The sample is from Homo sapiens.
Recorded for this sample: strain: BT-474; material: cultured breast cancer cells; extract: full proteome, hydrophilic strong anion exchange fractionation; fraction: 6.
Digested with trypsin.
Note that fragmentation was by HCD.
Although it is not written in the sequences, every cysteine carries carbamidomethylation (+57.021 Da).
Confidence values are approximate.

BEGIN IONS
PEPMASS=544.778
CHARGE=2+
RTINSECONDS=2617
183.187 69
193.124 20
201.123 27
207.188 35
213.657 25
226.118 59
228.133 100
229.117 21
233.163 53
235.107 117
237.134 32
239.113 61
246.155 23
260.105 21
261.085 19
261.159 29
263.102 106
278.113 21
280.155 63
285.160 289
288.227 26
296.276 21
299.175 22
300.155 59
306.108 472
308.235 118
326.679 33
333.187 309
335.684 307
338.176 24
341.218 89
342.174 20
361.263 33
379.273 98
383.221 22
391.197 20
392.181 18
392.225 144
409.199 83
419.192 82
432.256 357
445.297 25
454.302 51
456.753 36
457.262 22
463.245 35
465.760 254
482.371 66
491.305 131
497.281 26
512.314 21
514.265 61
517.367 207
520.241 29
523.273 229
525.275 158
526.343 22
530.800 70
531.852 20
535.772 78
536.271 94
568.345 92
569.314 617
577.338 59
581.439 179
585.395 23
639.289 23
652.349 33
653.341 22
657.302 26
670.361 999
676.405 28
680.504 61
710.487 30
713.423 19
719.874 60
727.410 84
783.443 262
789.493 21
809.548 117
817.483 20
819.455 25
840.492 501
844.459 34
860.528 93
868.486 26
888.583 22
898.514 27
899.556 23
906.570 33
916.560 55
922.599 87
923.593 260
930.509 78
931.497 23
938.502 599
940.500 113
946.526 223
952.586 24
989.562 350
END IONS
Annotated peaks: {"y2": 246.155, "y3": 333.187, "y4": 432.256, "y5": 569.314, "y5²⁺": 285.160, "y6": 670.361, "y6²⁺": 335.684, "y7": 783.443, "y7²⁺": 392.225, "y8": 930.509, "y8²⁺": 465.760, "b2": 306.108, "b3": 419.192, "b4": 520.241, "b5": 657.302, "y6-H2O": 652.349, "y6-H2O²⁺": 326.679, "y7-H2O²⁺": 383.221, "y8-H2O²⁺": 456.753, "b5-H2O": 639.289, "a2": 278.113, "a3": 391.197, "parent-H2O²⁺": 535.772, "FL-CO internal": 233.163, "HV internal": 237.134, "TH internal": 239.113, "FL internal": 261.159, "parent-H2O²⁺ iso1": 536.271}
Likeliest peptide: [Carbamyl]-DFLTHVSAR
Reliability: firm, 99%
Elemental formula: C47H73N15O15; Explained intensity: 45%; Backbone bonds with an ion: 7 of 8; Taxon: Homo sapiens; Neutral mass: 1087.541 Da; Residues the ladder does not order: A8-R9